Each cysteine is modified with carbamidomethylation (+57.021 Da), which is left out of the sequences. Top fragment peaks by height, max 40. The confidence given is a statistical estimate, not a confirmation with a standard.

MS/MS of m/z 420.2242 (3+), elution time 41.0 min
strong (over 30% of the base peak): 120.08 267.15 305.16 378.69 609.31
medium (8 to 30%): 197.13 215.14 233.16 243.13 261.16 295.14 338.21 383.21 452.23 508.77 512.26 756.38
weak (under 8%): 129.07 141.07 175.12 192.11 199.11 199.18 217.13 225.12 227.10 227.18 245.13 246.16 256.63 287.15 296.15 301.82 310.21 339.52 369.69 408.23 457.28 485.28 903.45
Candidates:
  ELLFFPEHAR: near certain
Mods: none; Molecular formula: C60H87N15O15; Precursor mass error: +0.1 ppm; Share of listed intensity explained: 95%; Bonds covered: 8 of 9
Interpreted peaks: 120.08 is imm F | 175.12 is y1 | 192.11 is y3 2+ | 199.11 is internal-PE-CO | 199.18 is internal-LL-CO | 215.14 is a2 | 217.13 is internal-FP-CO | 225.12 is b2-H2O | 227.10 is internal-PE | 227.18 is internal-LL | 233.16 is internal-LF-CO | 243.13 is b2 | 245.13 is internal-FP | 246.16 is y2 | 256.63 is y4 2+ | 261.16 is internal-LF | 267.15 is internal-FF-CO | 295.14 is internal-FF | 296.15 is y5-H2O 2+ | 301.82 is y7 3+ | 305.16 is y5 2+ | 338.21 is b3-H2O | 339.52 is y8 3+ | 369.69 is y6-H2O 2+ | 378.69 is y6 2+ | 383.21 is y3 | 408.23 is internal-LFF | 452.23 is y7 2+ | 485.28 is b4-H2O | 508.77 is y8 2+ | 512.26 is y4 | 609.31 is y5 | 756.38 is y6 | 903.45 is y7

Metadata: Experimental condition: run type: standard. The experiment used HCD for fragmentation. Sample: chemically synthesised peptides.